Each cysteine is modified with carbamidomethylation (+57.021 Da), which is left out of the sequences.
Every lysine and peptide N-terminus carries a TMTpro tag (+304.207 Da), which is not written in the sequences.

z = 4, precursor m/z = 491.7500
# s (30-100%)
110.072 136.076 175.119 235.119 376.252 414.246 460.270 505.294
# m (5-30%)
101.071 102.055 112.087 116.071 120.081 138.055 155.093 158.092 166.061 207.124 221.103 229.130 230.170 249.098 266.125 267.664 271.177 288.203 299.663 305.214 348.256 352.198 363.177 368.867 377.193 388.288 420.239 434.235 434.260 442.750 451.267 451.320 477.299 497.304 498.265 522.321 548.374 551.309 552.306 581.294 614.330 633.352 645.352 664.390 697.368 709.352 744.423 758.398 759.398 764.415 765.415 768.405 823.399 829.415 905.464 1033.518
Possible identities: {"AEQPHQHAM[Oxidation]YYLR": "near certain"}
Modified residues: oxidation on M9; Elemental formula: C81[13C]7H131N23[15N]2O24S; Explained intensity: 49%; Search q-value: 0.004; Protein: Insulin-degrading enzyme (IDE, P14735); Observed mass: 1962.971 Da
Annotation: 110.07 [imm. H] | 175.12 [y1] | 376.25 [b1] | 136.08 [imm. Y] | 505.29 [b2] | 101.07 [imm. Q] | 305.21 [whole tag] | 614.33 [y4] | 905.46 [y7-CH4SO] | 633.35 [b3] | 697.37 [y5-CH4SO] | 102.06 [imm. E] | 768.41 [y6-CH4SO] | 451.27 [y3] | 158.09 [y1-NH3] | 348.26 [a1] | 288.20 [y2] | 477.30 [a2] | 498.27 [b6++] | 112.09 [imm. R-NH3] | 1033.52 [y8-CH4SO] | 271.18 [y2-NH3] | 363.18 [internal-QPH] | 434.24 [b5++]

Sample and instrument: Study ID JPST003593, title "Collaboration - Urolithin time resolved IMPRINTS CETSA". The biological material was derived from Homo sapiens. The proteins were cleaved with trypsin. The mass spectrometer used was Q Exactive, with HCD as the fragmentation method.